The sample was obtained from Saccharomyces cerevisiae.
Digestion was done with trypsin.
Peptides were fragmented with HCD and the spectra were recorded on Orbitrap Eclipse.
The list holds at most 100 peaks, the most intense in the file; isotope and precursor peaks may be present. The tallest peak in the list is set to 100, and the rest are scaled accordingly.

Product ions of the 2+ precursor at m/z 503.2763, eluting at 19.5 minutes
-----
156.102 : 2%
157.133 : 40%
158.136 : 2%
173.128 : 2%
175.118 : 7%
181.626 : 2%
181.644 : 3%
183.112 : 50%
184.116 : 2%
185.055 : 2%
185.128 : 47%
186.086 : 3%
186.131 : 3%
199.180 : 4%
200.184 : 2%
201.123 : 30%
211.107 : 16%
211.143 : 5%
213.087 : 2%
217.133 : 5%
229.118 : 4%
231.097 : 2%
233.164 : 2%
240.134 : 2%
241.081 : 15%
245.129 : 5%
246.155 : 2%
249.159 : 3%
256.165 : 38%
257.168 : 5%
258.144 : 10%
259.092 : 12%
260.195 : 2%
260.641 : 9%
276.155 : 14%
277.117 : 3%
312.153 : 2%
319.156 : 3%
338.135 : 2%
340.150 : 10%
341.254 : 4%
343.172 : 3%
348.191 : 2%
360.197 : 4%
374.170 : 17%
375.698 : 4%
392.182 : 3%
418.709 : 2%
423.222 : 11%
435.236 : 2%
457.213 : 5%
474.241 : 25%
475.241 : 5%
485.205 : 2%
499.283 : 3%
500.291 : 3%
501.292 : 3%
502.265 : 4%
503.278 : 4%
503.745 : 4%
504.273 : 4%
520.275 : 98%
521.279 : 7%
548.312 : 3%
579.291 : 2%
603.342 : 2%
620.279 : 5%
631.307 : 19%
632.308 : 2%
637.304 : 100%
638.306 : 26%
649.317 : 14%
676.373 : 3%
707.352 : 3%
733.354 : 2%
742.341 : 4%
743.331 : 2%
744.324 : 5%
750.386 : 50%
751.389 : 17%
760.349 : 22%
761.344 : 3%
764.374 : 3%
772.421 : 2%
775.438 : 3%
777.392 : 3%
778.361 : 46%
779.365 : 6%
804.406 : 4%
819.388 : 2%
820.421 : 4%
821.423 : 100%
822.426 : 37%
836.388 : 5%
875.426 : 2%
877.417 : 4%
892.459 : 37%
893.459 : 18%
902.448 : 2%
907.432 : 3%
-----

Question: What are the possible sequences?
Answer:
- LAALYNNAR (confident)

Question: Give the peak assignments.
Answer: 175.118: y1 | 246.155: y2 | 360.197: y3 | 474.241: y4 | 637.304: y5 | 319.156: y5 2+ | 750.386: y6 | 375.698: y6 2+ | 821.423: y7 | 892.459: y8 | 185.128: b2 | 256.165: b3 | 343.172: y3-NH3 | 457.213: y4-NH3 | 620.279: y5-NH3 | 733.354: y6-NH3 | 157.133: a2 | 503.278: prec 2+ | 186.086: NA internal | 348.191: ALY internal | 158.136: a2 M+1 | 186.131: b2 M+1 | 257.168: b3 M+1 | 475.241: y4 M+1 | 638.306: y5 M+1 | 751.389: y6 M+1 | 822.426: y7 M+1 | 893.459: y8 M+1